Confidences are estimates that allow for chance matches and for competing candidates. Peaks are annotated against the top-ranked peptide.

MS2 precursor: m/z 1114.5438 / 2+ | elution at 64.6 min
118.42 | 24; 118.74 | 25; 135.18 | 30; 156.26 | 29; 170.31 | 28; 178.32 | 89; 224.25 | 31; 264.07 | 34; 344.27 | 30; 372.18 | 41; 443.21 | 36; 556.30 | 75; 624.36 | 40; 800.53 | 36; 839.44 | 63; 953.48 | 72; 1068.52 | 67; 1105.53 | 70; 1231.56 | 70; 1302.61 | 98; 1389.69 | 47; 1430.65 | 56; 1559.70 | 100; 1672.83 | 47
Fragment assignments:
372.18: b3
443.21: b4
556.30: b5
839.44: y7
953.48: y8
1068.52: y9
1105.53: precursor-H2O^2
1231.56: y10
1302.61: y11
1430.65: y12
1559.70: y13
1672.83: y14
Candidate: EELALIEQAYDNPHETLSR [confident, 99%]
Formula: C96H150N26O35
Backbone bonds with an ion: 10 of 18
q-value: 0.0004

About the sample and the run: The study's record names Yarrowia lipolytica and Rhodotorula toruloides. Recorded for this sample: strain: IFO0880; material: cells; method: label-free data-dependent acquisition, Orbitrap Fusion Lumos. The peptides result from digestion with trypsin. How were the ions fragmented? By HCD.